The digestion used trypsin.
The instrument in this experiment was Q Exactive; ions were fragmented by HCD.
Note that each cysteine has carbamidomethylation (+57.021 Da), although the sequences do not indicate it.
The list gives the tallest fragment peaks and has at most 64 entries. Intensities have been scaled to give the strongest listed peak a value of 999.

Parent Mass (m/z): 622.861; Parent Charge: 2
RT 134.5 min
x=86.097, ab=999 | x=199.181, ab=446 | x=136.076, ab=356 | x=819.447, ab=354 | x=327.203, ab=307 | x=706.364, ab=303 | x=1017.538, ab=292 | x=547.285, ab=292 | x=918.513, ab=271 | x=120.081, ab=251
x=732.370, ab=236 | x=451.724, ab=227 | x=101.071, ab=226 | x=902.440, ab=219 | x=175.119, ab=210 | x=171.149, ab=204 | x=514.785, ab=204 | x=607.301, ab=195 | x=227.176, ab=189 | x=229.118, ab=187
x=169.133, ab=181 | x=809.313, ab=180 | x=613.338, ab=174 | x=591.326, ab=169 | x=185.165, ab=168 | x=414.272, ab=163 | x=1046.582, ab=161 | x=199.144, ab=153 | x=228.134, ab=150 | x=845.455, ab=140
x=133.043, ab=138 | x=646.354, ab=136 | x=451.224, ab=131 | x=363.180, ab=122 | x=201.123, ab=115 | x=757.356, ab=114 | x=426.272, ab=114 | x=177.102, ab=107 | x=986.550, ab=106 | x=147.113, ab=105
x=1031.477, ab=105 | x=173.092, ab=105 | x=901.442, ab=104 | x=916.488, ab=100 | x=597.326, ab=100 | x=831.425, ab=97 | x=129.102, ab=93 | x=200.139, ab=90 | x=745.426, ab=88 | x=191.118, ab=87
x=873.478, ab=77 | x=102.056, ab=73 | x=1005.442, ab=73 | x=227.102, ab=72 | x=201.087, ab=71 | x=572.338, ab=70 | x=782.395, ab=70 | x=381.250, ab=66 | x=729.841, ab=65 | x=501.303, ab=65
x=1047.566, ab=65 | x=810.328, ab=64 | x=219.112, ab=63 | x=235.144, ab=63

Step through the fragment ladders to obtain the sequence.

A neutral mass of 1243.707 Da follows from the precursor at m/z 622.861 with charge 2+.

In the y series, reading runs from the C-terminus and begins at water plus a proton (19.018):
y1 175.119: +156.101 = R
y(n) 607.301: +432.182 = a gap of unknown composition
y(n) 706.364: +99.063 = V
y(n) 819.447: +113.083 = L/I
y(n) 918.513: +99.066 = V
y(n) 1046.582: +128.069 = Q
Last y -> MH+ (whole peptide): 198.13 = possibly V + V

Starting from a proton (1.007), the b series reads from the N-terminus:
b2 199.144: +198.137 = possibly V + V
b3 327.203: +128.059 = Q
b4 426.272: +99.069 = V

From these steps alone: [198.137]QVLV[432.182]R. L = Leu or Ile.

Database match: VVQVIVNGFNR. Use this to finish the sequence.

VV weighs 198.137, for the gap of 198.137.
NGFN weighs 432.176, for the gap of 432.182.
The whole peptide comes to 1243.704 Da, against 1243.707 measured.

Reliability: confident
Peak annotations: imm L/I (86.10); imm Q (101.07); imm F (120.08); a2 (171.15); y1 (175.12); b2 (199.14); b3 (327.20); b4 (426.27); y5 (607.30); y6 (706.36); y7 (819.45); y8 (918.51); y9 (1046.58)
Looks chimeric with: LITALCASPGLK (2+, m/z 622.36): y1 (147.11); b2 (227.18); y4 (414.27); y5 (501.30); y6 (572.34); y7 (732.37); y8 (845.46); y9 (916.49); y10 (1017.54)